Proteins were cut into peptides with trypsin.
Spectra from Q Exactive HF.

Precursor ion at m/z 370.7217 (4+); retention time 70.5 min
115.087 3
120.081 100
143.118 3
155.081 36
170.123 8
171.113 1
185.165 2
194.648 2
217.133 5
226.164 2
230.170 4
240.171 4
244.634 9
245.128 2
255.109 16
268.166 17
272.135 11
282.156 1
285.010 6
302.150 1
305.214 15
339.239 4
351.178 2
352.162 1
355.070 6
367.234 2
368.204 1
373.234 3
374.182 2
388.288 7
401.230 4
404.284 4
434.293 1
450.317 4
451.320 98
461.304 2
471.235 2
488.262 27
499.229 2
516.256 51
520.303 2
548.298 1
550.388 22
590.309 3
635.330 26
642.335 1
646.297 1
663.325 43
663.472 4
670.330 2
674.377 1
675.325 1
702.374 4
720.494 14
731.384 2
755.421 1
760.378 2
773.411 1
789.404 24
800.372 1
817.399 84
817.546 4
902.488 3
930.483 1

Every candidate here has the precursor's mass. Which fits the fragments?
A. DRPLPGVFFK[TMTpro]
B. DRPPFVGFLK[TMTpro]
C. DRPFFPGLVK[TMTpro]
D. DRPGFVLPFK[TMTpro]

DRPFFPGLVK[TMTpro], candidate C. Matched ions (b and y): 5 for A, 4 for B, 12 for C and 3 for D.

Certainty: near certain
Marked peaks: immonium F at 120.08; y1+ at 451.32; b7+ at 817.40; b4+ at 516.26; b5+ at 663.33; internal PG at 155.08; a4+ at 488.26; a5+ at 635.33; a7+ at 789.40; y2+ at 550.39; internal PGL at 268.17; b2-NH3+ at 255.11; tag ion at 305.21; y4+ at 720.49; b2+ at 272.14; internal PF-CO at 217.13; y3+ at 663.47; internal RPF at 401.23; y5+ at 817.55; internal GL-CO at 143.12; a8+ at 902.49; internal PF at 245.13; b6+ at 760.38; b3-H2O+ at 351.18; y1++ at 226.16; internal PGLV at 367.23; b4-NH3+ at 499.23; internal RPFF at 548.30; internal FPG at 302.15; b7-NH3+ at 800.37; internal GL at 171.11; b5-NH3+ at 646.30; b8+ at 930.48; b3-NH3+ at 352.16; y1-NH3+ at 434.29